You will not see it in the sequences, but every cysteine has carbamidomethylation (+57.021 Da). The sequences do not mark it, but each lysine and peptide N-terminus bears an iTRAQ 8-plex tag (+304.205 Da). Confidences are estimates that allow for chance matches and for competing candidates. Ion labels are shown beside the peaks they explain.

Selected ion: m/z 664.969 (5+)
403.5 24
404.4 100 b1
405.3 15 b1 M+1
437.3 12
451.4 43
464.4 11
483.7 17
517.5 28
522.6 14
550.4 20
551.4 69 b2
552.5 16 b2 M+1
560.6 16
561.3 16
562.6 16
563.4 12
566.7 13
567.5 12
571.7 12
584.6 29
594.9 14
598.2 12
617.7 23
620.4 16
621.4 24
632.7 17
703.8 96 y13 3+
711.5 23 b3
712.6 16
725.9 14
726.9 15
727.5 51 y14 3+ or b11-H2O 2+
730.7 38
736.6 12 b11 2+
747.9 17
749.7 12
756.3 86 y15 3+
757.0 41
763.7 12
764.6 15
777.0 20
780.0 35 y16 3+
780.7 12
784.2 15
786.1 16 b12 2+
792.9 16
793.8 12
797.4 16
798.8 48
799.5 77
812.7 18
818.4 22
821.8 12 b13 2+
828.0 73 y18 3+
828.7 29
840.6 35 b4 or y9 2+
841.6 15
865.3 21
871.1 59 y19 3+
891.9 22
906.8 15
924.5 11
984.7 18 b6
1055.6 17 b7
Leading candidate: VFCESGASAEEVADKVLDVVKR (confidence 99%)
Elemental formula: C124[13C]21H242N37[15N]3O45S
Calculated monoisotopic mass: 3319.8214 Da
Explained intensity: 44%
Cleavages seen: 10 of 21
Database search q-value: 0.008
From protein: Threonine synthase-like 1 (Thnsl1, E9PTK4)
Order taken from the database: S5-G6, S8-A9, D14-R22

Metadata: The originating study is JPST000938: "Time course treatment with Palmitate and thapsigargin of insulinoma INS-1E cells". The material is from Rattus rattus. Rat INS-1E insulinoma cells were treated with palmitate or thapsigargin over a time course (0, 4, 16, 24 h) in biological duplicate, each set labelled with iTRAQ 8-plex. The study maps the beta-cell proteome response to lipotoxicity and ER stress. Conditions of this sample: material: INS-1E insulinoma cells; strain: INS-1E. The enzyme used for digestion was trypsin. Acquisition details: instrument LTQ Orbitrap Velos, fragmentation CID. Low-resolution MS/MS; allow 0.5 m/z on fragment masses.